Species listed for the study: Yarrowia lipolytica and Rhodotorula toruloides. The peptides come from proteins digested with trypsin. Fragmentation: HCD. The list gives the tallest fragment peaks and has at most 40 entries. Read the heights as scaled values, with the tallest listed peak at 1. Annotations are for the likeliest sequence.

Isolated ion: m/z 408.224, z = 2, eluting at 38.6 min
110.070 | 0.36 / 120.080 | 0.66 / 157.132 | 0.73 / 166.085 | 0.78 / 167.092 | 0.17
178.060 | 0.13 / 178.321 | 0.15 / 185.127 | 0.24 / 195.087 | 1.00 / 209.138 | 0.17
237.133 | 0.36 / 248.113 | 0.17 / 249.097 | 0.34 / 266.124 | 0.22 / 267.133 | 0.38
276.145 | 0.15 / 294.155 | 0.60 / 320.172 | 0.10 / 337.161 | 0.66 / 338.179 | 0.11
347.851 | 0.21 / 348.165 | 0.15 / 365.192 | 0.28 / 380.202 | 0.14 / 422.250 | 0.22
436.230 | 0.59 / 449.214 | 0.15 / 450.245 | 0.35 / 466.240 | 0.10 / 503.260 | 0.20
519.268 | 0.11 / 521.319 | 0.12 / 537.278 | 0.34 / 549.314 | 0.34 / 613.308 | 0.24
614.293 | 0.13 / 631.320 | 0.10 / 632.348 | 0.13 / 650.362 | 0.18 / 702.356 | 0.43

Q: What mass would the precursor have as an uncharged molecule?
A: The m/z less the proton mass (1.00728), all multiplied by 2, is 814.433 Da.

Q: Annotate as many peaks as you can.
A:
ion	m/z
y1 +F	166.085
y2 +T	267.133
y4 +HV	503.260
y5 +Q	631.320
y6 +A	702.356
b2 +LA	185.127
b4 +QH	450.245
b5 +V	549.314
b6 +T	650.362
y5-H2O	613.308
y5-NH3	614.293
b6-H2O	632.348
a2	157.132
a4	422.250
a5	521.319
int. HV-CO	209.138
int. HV	237.133
int. QH	266.124
int. HVT-H2O	320.172
int. AQH	337.161
int. HVT	338.179
int. QHV	365.192
int. AQHV	436.230
int. QHVT	466.240
imm H	110.070
imm F	120.080

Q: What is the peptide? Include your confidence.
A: LAQHVTF, 0.99

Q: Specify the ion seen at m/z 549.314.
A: m/z 549.314 is assigned as b5, that is, the first 5 residues (LAQHV), charge 1+.

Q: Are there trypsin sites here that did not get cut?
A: Missed sites: 0.

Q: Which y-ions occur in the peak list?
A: y1, y2, y4, y5 and y6.

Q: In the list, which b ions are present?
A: b2, b4, b5 and b6.